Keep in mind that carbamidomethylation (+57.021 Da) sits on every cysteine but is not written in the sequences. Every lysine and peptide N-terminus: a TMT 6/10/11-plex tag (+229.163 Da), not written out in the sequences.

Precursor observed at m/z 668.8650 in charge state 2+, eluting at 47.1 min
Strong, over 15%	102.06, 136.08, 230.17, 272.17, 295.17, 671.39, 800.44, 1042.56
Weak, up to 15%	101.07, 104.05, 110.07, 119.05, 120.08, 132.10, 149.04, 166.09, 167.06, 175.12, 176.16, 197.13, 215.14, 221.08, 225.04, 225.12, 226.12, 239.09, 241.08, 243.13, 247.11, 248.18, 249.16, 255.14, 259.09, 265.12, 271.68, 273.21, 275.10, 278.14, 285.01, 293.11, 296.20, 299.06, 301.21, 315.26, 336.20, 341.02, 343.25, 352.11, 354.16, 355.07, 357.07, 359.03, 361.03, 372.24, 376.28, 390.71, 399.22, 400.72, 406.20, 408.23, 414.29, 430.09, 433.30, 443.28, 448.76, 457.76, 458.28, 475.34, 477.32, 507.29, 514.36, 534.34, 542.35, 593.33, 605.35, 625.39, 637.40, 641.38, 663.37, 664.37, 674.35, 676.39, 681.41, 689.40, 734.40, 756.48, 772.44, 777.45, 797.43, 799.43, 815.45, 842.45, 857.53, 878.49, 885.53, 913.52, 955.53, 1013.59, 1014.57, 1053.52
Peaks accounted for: [(136.08, "Imm-Y"), (800.44, "b5"), (1042.56, "b7"), (295.17, "y2"), (102.06, "Imm-E"), (230.17, "intact tag"), (671.39, "b4"), (913.52, "b6"), (542.35, "b3"), (132.10, "y1"), (343.25, "b1"), (243.13, "int(EI)"), (414.29, "b2"), (265.12, "int(EY-CO)"), (1014.57, "a7"), (215.14, "int(EI-CO)"), (259.09, "int(EE)"), (772.44, "a5"), (885.53, "a6"), (293.11, "int(EY)"), (241.08, "int(EE-H2O)"), (101.07, "Imm-Q"), (315.26, "a1"), (275.10, "int(EY-H2O)"), (225.12, "int(EI-H2O)"), (514.36, "a3"), (406.20, "y3-H2O")]
Putative IDs: {"IAQEEIEYL": "near certain"}
Modifications: only the fixed ones
Molecular formula: C58[13C]4H98N11[15N]O20
Theoretical neutral mass: 1335.7125 Da
Error: +2.2 ppm
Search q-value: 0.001
From protein: SufD family Fe-S cluster assembly protein (DQK91_11755, A0A6P1ZIQ2)
Residues: 334-342
Organism: Oceanidesulfovibrio marinus
Cleavage: one end was not made by the enzyme

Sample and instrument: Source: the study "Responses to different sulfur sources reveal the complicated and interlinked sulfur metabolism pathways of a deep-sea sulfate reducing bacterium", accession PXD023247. Organism: Oceanidesulfovibrio marinus. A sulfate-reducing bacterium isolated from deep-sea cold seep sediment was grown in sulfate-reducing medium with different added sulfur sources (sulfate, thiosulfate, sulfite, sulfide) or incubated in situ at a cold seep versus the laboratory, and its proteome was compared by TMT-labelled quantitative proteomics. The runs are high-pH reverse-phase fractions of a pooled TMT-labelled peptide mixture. Sample details: run type: fraction series; strain: CS1; material: cells. The protein sample was treated with trypsin for digestion. Fragment spectra were generated by HCD and measured on Q Exactive Plus.